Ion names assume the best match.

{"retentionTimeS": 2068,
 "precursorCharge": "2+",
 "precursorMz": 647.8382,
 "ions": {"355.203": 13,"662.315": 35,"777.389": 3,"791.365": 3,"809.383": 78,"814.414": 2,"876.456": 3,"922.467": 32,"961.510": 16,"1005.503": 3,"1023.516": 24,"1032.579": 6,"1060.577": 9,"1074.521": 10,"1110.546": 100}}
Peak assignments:
* 662.315 = y6
* 809.383 = y7 +F
* 922.467 = y8 +L
* 1023.516 = y9 +T
* 1110.546 = y10 +S
* 961.510 = b9
* 1060.577 = b10 +V
* 791.365 = y7-H2O
* 1005.503 = y9-H2O
* 355.203 = b4-H2O
Candidate: AISTLFGRDVSE (confidence 99%)
Molecular formula: C56H91N15O20 | Mass error: +4.1 ppm | Bonds covered: 7 of 11 | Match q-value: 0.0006 | Residues whose order the peaks leave open: A1-I2, G7-D9, S11-E12

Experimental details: The biological material was derived from Arabidopsis thaliana. The sample: strain: Col-0; time: 2.5 weeks growth; medium: soil, 16 hour photoperiod. Proteins were proteolysed with trypsin. Note that the instrument was Q Exactive.